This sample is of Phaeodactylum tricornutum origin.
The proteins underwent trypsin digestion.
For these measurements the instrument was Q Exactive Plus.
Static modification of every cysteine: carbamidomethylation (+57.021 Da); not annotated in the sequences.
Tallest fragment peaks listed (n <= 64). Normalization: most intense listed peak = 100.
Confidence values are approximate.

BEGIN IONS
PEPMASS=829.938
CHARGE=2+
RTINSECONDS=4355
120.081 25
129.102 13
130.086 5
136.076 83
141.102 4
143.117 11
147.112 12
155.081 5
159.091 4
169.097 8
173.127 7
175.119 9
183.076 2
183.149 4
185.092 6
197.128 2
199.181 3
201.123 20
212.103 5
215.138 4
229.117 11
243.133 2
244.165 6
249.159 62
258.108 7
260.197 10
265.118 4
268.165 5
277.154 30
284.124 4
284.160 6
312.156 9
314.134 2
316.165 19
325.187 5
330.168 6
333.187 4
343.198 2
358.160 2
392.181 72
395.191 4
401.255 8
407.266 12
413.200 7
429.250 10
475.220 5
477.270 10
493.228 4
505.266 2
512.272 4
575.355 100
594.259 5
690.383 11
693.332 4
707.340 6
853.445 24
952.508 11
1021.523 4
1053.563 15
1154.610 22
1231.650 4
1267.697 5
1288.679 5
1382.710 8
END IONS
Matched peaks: {"147.112": "y1 +K", "260.197": "y2 +L", "407.266": "y3 +F", "575.355": "y5 +PA", "690.383": "y6 +D", "853.445": "y7 +Y", "952.508": "y8 +V", "1053.563": "y9 +T", "1154.610": "y10 +T", "1267.697": "y11 +I", "1382.710": "y12 +D", "277.154": "b2 +YL", "392.181": "b3 +D", "505.266": "b4 +I", "129.102": "y1-H2O", "130.086": "y1-NH3", "249.159": "a2", "477.270": "a4", "141.102": "int. PA-CO", "169.097": "int. PA", "173.127": "int. TV-CO", "197.128": "int. IT-H2O", "201.123": "int. TV", "215.138": "int. IT", "229.117": "int. LD", "284.124": "int. DPA", "312.156": "int. DIT-H2O", "316.165": "int. PAF", "330.168": "int. DIT", "429.250": "int. PAFL", "475.220": "int. VYDP", "120.081": "immonium F", "136.076": "immonium Y"}
Match: YLDITTVYDPAFLK, 99%
Elemental formula: C80H119N15O23 | Intensity explained: 81% | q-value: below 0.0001 | Protein: Uncharacterized protein (PTTT1_LOCUS43902, A0A8J9SF46) | Protein positions: 27-40 | Species: Phaeodactylum tricornutum | Residues the ladder does not order: Y1-L2, P10-A11